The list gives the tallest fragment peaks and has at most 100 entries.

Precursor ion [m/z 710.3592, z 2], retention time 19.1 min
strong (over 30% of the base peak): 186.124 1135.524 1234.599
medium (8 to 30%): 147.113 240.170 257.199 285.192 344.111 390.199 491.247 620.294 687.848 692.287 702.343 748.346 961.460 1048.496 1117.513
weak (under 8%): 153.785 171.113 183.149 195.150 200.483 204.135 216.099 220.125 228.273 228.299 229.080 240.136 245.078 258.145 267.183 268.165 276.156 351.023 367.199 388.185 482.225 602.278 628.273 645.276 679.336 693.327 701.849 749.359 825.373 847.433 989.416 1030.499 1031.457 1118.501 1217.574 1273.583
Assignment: [Carbamidomethyl]-KVSSNVQETNEK
Estimated confidence: 0.80
Other possibilities: K[Carbamidomethyl]VSSNVQETNEK 0.10
Neutral mass: 1418.704 Da
Labelled peaks, taking the likeliest candidate:
| m/z | ion |
|---|---|
| 147.113 | y_1 |
| 186.124 | b_1 |
| 216.099 | int. TN |
| 257.199 | a_2 |
| 258.145 | y_2-H2O |
| 267.183 | b_2-H2O |
| 268.165 | b_2-NH3 |
| 276.156 | y_2 |
| 285.192 | b_2 |
| 388.185 | int. VSSN |
| 390.199 | y_3 |
| 491.247 | y_4 |
| 602.278 | y_5-H2O |
| 620.294 | y_5 |
| 701.849 | precursor-NH3++ |
| 748.346 | y_6 |
| 961.460 | y_8 |
| 1031.457 | y_9-NH3 |
| 1048.496 | y_9 |
| 1117.513 | y_10-H2O |
| 1118.501 | y_10-NH3 |
| 1135.524 | y_10 |
| 1217.574 | y_11-NH3 |
| 1234.599 | y_11 |

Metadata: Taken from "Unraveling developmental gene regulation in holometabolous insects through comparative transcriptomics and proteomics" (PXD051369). The origin of the sample is Bombyx mori. Recorded for this sample: material: whole animal; time: pupa, day 3 post-pupation; stage: pupa. Protease used: trypsin. Peptides were fragmented with HCD and the spectra were recorded on Orbitrap Exploris 480.